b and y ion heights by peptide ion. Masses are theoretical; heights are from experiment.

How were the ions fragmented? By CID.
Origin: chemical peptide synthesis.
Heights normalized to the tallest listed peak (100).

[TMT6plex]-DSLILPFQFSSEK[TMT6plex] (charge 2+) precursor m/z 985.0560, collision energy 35
345.197 (10) b(1),
376.276 (8) y(1),
432.229 (17) b(2),
505.318 (3) y(2),
545.313 (47) b(3),
592.350 (6) y(3),
656.361 (1) y(9)++,
658.397 (81) b(4),
679.382 (11) y(4),
771.481 (79) b(5),
826.451 (13) y(5),
868.534 (2) b(6),
954.509 (6) y(6),
1015.603 (4) b(7),
1101.578 (6) y(7),
1143.661 (5) b(8),
1198.631 (100) y(8),
1290.729 (4) b(9),
1311.715 (48) y(9),
1377.762 (2) b(10),
1424.799 (13) y(10),
1537.883 (3) y(11),
1593.836 (4) b(12),
1624.915 (10) y(12)

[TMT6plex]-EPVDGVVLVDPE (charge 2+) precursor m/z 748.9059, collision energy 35
245.113 (24) y(2),
359.213 (2) b(1),
360.140 (50) y(3),
456.266 (5) b(2),
459.209 (5) y(4),
555.334 (10) b(3),
572.293 (16) y(5),
670.361 (5) b(4),
671.361 (17) y(6),
727.382 (29) b(5),
826.451 (12) b(6),
827.451 (12) y(8),
925.519 (24) b(7),
942.478 (7) y(9),
1038.603 (10) b(8),
1137.672 (100) b(9),
1138.599 (52) y(11),
1252.699 (60) b(10)

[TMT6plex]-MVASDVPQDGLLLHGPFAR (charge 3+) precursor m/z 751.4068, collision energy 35
342.682 (8) y(6)++,
361.211 (4) b(1),
393.224 (1) y(3),
399.224 (7) y(7)++,
455.767 (5) y(8)++,
460.279 (5) b(2),
490.277 (13) y(4),
512.309 (4) y(9)++,
531.316 (6) b(3),
540.819 (21) y(10)++,
547.299 (63) y(5),
598.333 (6) y(11)++,
618.348 (3) b(4),
662.362 (7) y(12)++,
684.358 (63) y(6),
710.888 (60) y(13)++,
733.375 (60) b(5),
760.423 (12) y(14)++,
797.442 (35) y(7),
817.936 (2) y(15)++,
832.444 (100) b(6),
853.461 (31) b(14)++,
861.452 (2) y(16)++,
881.972 (14) b(15)++,
896.971 (3) y(17)++,
910.526 (26) y(8),
929.496 (1) b(7),
946.505 (3) y(18)++,
1004.032 (4) b(17)++,
1023.610 (3) y(9),
1039.551 (10) b(18)++,
1057.555 (4) b(8),
1080.631 (9) y(10),
1172.582 (12) b(9),
1195.658 (9) y(11),
1229.603 (4) b(10),
1323.717 (2) y(12),
1342.687 (4) b(11),
1420.770 (5) y(13),
1455.771 (3) b(12),
1568.856 (6) b(13)

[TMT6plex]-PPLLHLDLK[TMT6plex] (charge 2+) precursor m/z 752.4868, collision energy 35
359.239 (6) y(4)++,
376.276 (28) y(1),
394.255 (1) b(5)++,
427.768 (2) y(5)++,
489.360 (100) y(2),
508.311 (7) b(7)++,
537.360 (21) b(3),
540.853 (1) y(7)++,
564.853 (1) b(8)++,
589.379 (4) y(8)++,
604.387 (20) y(3),
650.444 (36) b(4),
717.471 (21) y(4),
787.503 (23) b(5),
854.530 (46) y(5),
900.587 (14) b(6),
967.614 (16) y(6),
1015.614 (97) b(7),
1080.698 (3) y(7),
1128.698 (13) b(8),
1177.751 (24) y(8)

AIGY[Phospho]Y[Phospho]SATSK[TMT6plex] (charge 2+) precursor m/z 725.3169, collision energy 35
242.150 (2) b(3),
376.276 (59) y(1),
463.308 (75) y(2),
483.231 (2) y(6)++,
485.180 (15) b(4),
564.355 (77) y(3),
604.746 (18) y(7)++,
633.256 (100) y(8)++,
635.393 (36) y(4),
689.798 (23) y(9)++,
728.209 (2) b(5),
815.241 (11) b(6),
886.278 (17) b(7),
965.454 (31) y(6),
987.326 (16) b(8),
1074.358 (12) b(9),
1208.484 (4) y(7),
1265.505 (9) y(8)

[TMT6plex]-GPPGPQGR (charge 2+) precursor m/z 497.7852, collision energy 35
175.119 (24) y(1),
229.130 (5) y(4)++,
232.140 (9) y(2),
257.640 (1) y(5)++,
287.192 (54) b(1),
306.167 (11) y(6)++,
354.693 (28) y(7)++,
360.199 (4) y(3),
384.244 (23) b(2),
457.252 (31) y(4),
481.297 (41) b(3),
514.273 (11) y(5),
538.319 (100) b(4),
611.326 (26) y(6),
635.371 (8) b(5),
708.379 (86) y(7),
763.430 (54) b(6),
820.451 (35) b(7)

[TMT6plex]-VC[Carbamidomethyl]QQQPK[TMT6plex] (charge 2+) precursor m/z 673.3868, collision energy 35
329.239 (20) b(1),
376.276 (17) y(1),
473.328 (100) y(2),
489.269 (15) b(2),
509.271 (1) y(6)++,
601.387 (12) y(3),
617.328 (16) b(3),
729.446 (11) y(4),
745.386 (29) b(4),
857.504 (13) y(5),
873.445 (80) b(5),
970.498 (1) b(6),
1017.535 (38) y(6)

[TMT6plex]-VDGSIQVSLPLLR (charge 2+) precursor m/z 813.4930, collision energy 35
288.203 (2) y(2),
329.239 (13) b(1),
401.287 (2) y(3),
444.266 (67) b(2),
463.295 (5) y(8)++,
498.340 (27) y(4),
501.287 (7) b(3),
588.319 (29) b(4),
611.424 (11) y(5),
649.377 (1) y(12)++,
698.456 (37) y(6),
701.403 (23) b(5),
797.524 (45) y(7),
829.462 (32) b(6),
925.583 (26) y(8),
928.530 (28) b(7),
1015.562 (23) b(8),
1038.667 (13) y(9),
1125.699 (10) y(10),
1128.646 (30) b(9),
1182.720 (100) y(11),
1225.699 (2) b(10),
1297.747 (46) y(12),
1338.783 (6) b(11),
1451.867 (8) b(12)